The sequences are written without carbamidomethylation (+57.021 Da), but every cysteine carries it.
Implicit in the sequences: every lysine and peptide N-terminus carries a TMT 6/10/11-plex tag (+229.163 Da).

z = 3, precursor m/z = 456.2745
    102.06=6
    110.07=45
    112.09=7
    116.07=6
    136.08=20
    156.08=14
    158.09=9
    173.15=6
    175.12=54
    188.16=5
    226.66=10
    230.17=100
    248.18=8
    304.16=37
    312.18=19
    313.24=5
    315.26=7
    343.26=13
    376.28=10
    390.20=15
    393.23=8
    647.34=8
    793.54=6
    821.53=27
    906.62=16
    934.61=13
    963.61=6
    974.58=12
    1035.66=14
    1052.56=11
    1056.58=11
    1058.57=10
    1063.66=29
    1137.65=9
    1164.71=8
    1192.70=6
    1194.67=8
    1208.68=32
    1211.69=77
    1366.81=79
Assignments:
102.06  imm(E)
112.09  imm(R-NH3)
136.08  imm(Y)
158.09  y1-NH3+
175.12  y1+
230.17  cleaved tag
304.16  y2+
393.23  b1+
793.54  a3+
821.53  b3+
906.62  a4+
934.61  b4+
974.58  y6+
1035.66  a5+
1063.66  b5+
1164.71  a6+
1192.70  b6+
1366.81  p+
Peptide call: YAKLEER
Estimated confidence: 98%
Monoisotopic mass: 1365.8022 Da | Explained intensity: 57% | Backbone bonds with an ion: 5 of 6 | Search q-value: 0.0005 | From protein: Zinc finger Ran-binding domain-containing protein 2 (ZRANB2, O95218) | Precursor neutral mass: 1365.802 Da

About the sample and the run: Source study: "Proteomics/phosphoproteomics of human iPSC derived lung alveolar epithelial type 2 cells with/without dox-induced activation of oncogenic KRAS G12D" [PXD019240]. Organism: Homo sapiens. The sample: strain: iPSC line with NKX2-1 GFP and SFTPC tdTomato reporters; material: iPSC-derived alveolar epithelial type 2 cells; genotype: doxycycline-inducible KRAS G12D in AAVS1; extract: whole proteome; tmt mix: doxycycline vs vehicle. Enzymatic digestion was performed using trypsin. Instrument for these spectra: Q Exactive HF-X. Charge deconvolution was applied to those fragments whose charge was readable.